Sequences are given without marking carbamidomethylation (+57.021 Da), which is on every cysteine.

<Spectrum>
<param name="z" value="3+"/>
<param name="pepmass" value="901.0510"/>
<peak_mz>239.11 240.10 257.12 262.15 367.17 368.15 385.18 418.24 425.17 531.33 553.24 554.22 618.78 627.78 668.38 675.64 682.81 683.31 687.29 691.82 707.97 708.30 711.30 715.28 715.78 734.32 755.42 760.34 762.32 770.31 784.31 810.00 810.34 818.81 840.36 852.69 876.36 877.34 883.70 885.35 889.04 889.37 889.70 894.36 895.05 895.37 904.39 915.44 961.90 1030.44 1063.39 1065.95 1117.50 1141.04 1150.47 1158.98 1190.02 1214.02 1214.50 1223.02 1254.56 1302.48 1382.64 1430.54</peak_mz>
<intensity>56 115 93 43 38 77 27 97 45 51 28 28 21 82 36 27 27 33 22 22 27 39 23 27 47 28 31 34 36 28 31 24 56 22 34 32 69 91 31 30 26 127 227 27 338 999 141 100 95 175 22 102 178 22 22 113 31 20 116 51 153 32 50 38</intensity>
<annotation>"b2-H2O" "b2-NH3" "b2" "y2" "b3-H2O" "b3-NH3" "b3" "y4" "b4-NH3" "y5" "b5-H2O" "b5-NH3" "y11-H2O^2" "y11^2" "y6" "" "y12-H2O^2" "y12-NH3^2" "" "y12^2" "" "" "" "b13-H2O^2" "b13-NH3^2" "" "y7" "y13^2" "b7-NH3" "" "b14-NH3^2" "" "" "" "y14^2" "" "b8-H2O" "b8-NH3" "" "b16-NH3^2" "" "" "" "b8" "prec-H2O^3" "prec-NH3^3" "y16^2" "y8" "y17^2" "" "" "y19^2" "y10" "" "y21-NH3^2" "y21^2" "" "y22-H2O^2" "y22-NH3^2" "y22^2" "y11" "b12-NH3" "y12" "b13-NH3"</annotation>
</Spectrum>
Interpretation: QQQGEAHDGACHQHSDCSHLGVSR
ID confidence: secure
Calculated mass: 2700.1266 Da; Precursor error: +1.7 ppm; From protein: Protein Jade-1 (Jade1, Q6ZPI0); Residues: 752-775; Taxon: Mus musculus; Measured neutral mass: 2700.131 Da; Order not shown by the fragments: G4-E5, A6-H7, G9-A10, S15-D16, G21-V22, S23-R24

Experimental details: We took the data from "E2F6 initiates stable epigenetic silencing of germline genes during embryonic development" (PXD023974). The sample originates from Mus musculus. MS instrument: Q Exactive Plus.